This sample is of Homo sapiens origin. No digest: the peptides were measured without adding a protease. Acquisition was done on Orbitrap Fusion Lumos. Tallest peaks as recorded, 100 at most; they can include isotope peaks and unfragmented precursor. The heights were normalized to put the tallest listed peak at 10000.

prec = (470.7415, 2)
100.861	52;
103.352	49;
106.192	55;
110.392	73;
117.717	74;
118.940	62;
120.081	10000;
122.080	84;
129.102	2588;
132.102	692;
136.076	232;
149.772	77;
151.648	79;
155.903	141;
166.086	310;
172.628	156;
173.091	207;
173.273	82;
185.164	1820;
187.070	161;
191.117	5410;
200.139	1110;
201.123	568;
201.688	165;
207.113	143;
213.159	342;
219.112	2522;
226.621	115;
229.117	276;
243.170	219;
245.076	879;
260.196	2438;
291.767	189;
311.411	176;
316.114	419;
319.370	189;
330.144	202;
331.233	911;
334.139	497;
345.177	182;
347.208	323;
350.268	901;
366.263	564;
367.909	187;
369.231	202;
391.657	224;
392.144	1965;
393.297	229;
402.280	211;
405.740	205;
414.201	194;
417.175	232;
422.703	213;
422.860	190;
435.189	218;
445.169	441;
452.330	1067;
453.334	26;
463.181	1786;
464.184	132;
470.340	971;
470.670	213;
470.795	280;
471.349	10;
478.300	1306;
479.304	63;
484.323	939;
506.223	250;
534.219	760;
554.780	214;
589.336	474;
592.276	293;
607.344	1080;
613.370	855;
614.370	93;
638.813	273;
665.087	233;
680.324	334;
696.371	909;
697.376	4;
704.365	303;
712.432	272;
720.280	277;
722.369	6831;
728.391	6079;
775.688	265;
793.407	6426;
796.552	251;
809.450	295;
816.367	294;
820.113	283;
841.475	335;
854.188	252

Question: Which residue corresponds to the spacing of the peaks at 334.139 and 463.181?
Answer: Observed difference: 129.042. Matching residue: glutamate (E). Residue mass: 129.043.

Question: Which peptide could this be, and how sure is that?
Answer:
- FADEFAKL - 0.99

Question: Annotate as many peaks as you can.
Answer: imm(F) = 120.081, y(1) = 132.102, int(AD) = 187.070, a(2) = 191.117, int(AK) = 200.139, b(2) = 219.112, y(2)-NH3 = 243.170, int(DE) = 245.076, y(2) = 260.196, int(ADE) = 316.114, y(3) = 331.233, b(3) = 334.139, int(FAK) = 347.208, int(DEF) = 392.144, a(4) = 435.189, b(4)-H2O = 445.169, b(4) = 463.181, b(4) isotope = 464.184, y(4) = 478.300, y(4) isotope = 479.304, y(5)-H2O = 589.336, y(5) = 607.344, y(6)-H2O = 704.365, y(6) = 722.369, y(7) = 793.407

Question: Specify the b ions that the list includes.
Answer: b2, b3 and b4.